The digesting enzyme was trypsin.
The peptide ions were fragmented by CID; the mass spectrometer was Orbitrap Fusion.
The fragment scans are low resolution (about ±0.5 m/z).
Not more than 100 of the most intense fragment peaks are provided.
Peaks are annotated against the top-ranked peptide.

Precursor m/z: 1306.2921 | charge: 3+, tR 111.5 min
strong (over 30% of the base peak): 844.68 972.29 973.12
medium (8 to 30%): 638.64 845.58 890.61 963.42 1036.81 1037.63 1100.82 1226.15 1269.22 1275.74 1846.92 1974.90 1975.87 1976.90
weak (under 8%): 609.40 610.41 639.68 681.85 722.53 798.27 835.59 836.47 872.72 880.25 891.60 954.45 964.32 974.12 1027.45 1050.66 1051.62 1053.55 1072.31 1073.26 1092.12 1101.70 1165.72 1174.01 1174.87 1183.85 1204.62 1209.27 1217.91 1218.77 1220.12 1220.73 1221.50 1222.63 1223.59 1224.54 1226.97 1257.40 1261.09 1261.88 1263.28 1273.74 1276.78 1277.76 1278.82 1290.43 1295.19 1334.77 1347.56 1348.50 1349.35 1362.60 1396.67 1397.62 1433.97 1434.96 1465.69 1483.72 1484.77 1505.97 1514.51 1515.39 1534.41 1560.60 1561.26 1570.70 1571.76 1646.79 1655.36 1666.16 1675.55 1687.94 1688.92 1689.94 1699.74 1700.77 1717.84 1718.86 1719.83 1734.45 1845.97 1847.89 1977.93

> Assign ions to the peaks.
972.29 = y19^2, 844.68 = y16^2, 1975.87 = b20 iso1, 1036.81 = y20^2 or b21^2, 1100.82 = y22^2, 1974.90 = b20, 1269.22 = b28-H2O^2, 963.42 = y19-NH3^2 or y19-H2O^2, 638.64 = y10^2, 890.61 = y6, 1275.74 = y10, 1050.66 = y7, 1276.78 = y10 iso1, 609.40 = y3, 891.60 = y6 iso1, 1222.63 = b12, 1717.84 = b17, 1687.94 = y16, 1051.62 = y7 iso1, 722.53 = y4, 1396.67 = b14, 798.27 = b8, 610.41 = y3 iso1, 1570.70 = b16, 1571.76 = b16 iso1, 1699.74 = b17-H2O, 1397.62 = b14 iso1, 1700.77 = b17-H2O iso1

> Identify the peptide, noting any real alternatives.
(ac)-AEPSAATQSHSISSSSFGAEPSAPGGGGSPGAC(cam)PALGTK(tmtpro)
P(correct): 99%
Next best: none in contention